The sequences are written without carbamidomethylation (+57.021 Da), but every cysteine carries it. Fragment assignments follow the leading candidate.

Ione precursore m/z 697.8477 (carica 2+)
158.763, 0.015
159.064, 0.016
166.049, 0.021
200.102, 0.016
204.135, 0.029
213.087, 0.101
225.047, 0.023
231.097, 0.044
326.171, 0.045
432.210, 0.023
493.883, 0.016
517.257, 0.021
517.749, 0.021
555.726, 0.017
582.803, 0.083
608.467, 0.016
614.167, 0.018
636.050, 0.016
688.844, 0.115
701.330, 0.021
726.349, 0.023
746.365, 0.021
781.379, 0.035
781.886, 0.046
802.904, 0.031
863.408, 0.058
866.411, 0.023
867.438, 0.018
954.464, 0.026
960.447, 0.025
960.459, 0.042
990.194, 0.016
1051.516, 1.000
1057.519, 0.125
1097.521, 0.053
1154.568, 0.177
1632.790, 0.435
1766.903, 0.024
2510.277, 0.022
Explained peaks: 204.14 (y2), 726.35 (y6), 954.46 (y8), 1051.52 (y9), 582.80 (y10^2+), 231.10 (b2), 517.26 (y9-18^2+), 517.75 (y9-17^2+), 213.09 (b2-18), 326.17 (b3-18), 688.84 (precursor-18^2+)
Interpretation: ETLPLDQQHEGK
Confidence: strong, 90%
Could also be: none
Formula: C59H95N17O22; Calculated mass: 1393.6838 Da; Precursor error: -2.1 ppm; Bond coverage: 5 of 11; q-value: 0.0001; Species: Caenorhabditis elegans; Observed mass: 1393.681 Da

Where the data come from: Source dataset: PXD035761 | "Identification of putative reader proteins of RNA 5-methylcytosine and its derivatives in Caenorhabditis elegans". Sample species: Caenorhabditis elegans. Protease used: trypsin. The peptides were measured on Q Exactive. These are deconvoluted peaks, so an ion of higher charge, the precursor included, can appear at its 1+ m/z.